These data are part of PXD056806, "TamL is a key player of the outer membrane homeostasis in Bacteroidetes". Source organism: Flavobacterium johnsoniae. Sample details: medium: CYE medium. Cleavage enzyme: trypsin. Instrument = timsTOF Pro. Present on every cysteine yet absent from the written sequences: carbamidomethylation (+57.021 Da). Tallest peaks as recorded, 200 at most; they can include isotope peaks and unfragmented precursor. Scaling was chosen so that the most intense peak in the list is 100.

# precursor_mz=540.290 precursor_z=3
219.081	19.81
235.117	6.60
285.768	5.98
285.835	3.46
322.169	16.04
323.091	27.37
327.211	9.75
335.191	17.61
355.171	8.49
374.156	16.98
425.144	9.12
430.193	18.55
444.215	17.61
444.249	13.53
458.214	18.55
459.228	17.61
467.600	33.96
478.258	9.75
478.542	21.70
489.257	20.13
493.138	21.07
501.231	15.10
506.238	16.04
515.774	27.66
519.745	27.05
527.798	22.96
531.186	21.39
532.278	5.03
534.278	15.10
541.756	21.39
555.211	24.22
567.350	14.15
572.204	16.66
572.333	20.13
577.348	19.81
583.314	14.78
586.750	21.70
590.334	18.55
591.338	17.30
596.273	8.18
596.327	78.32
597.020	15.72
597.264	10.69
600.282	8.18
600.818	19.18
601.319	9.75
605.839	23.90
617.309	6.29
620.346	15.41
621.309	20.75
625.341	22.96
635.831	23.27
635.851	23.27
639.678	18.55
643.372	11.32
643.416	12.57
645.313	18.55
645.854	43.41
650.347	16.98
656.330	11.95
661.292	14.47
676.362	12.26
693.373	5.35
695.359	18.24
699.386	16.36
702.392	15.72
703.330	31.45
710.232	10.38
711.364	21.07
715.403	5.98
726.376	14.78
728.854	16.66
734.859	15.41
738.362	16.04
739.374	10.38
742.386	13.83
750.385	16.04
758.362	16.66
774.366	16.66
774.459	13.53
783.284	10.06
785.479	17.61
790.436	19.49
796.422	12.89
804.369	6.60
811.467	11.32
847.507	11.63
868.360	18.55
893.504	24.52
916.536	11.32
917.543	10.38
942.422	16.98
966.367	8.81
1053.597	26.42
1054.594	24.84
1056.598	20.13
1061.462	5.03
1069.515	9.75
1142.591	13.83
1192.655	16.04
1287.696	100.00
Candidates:
1) SMIPHHAAAILMAQK, 99%
Modified residues: none
Formula: C71H119N21O18S2
Calculated monoisotopic mass: 1617.8483 Da
Share of listed intensity explained: 20%
Backbone bonds with an ion: 8 of 14
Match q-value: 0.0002
From protein: DUF305 domain-containing protein (Fjoh_3077, A5FFC3)
Position in protein: 114-128
Species: Flavobacterium johnsoniae
Residues the ladder does not order: S1-M2, P4-H5, A9-I10, M12-K15
Ion assignments: 1287.696 (y12), 467.600 (y13+++), 703.330 (b6), 1053.597 (y10), 1054.594 (y10 iso1), 635.831 (y12-NH3++), 219.081 (b2), 590.334 (y5), 774.366 (b7), 534.278 (parent-H2O+++), 1142.591 (b11), 774.459 (y7), 916.536 (y9), 917.543 (y9 iso1)